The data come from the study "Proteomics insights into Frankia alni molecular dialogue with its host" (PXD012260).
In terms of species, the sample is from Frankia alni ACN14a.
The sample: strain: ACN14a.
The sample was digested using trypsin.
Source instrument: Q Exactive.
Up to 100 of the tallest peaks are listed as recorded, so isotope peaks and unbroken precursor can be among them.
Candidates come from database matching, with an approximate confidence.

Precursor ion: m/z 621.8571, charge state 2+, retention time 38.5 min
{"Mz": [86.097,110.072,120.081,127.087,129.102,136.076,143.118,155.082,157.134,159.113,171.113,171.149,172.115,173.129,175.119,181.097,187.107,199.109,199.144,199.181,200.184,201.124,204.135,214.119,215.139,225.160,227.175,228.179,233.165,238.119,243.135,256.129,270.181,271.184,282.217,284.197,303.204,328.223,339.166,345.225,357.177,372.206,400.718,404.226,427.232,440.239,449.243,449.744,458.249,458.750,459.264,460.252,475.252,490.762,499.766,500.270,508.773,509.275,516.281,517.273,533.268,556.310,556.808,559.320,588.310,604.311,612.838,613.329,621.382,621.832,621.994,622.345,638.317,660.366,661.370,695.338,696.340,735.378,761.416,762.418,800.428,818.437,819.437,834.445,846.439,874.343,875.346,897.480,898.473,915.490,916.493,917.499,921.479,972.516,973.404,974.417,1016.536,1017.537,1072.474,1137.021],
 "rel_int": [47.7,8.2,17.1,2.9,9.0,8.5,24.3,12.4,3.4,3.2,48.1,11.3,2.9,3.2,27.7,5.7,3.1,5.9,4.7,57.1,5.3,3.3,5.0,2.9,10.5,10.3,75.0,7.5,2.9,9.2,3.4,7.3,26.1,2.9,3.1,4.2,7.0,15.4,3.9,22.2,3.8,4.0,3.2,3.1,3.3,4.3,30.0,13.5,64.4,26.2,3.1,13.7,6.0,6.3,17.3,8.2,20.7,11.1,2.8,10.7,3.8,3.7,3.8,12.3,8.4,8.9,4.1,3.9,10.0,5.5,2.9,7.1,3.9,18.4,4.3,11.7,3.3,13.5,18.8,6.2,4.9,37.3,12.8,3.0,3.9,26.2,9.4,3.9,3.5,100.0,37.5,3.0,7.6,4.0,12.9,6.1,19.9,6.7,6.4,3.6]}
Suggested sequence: LLTPGTTVDAVR (high)
Formula: C54H95N15O18
Calculated monoisotopic mass: 1241.6980 Da
Explained intensity: 72%
Backbone bonds with an ion: 9 of 11
Source protein: Methylthioribose recycling protein (FRAAL1968, Q0RPB5)
Position in protein: 120-131
Species: Frankia alni
Precursor neutral mass: 1241.700 Da
Order taken from the database: A10-V11
Ions assigned:
Imm-L/I 86.097
internal PG-CO 127.087
internal AV-CO 143.118
internal PG 155.082
internal AV 171.113
internal AV isotope 172.115
internal TV-CO 173.129
y1+ 175.119
internal TP-H2O 181.097
internal TP 199.109
a2+ 199.181
a2+ isotope 200.184
internal TV 201.124
internal LT 215.139
b2+ 227.175
b2+ isotope 228.179
internal TPG-H2O 238.119
internal TPG 256.129
b3+ 328.223
y3+ 345.225
internal TPGT 357.177
y7-H2O++ 372.206
y8-H2O++ 400.718
y9-H2O++ 449.243
y9-H2O++ isotope 449.744
y9++ 458.249
y9++ isotope 458.750
y4+ 460.252
y10-H2O++ 499.766
y10-H2O++ isotope 500.270
y10++ 508.773
y10++ isotope 509.275
y11-H2O++ 556.310
y11-H2O++ isotope 556.808
y5+ 559.320
y6+ 660.366
y6+ isotope 661.370
y7+ 761.416
y7+ isotope 762.418
y8-H2O+ 800.428
y8+ 818.437
y8+ isotope 819.437
y9-H2O+ 897.480
y9+ 915.490
y9+ isotope 916.493
y9+ 2nd isotope 917.499
y10+ 1016.536
y10+ isotope 1017.537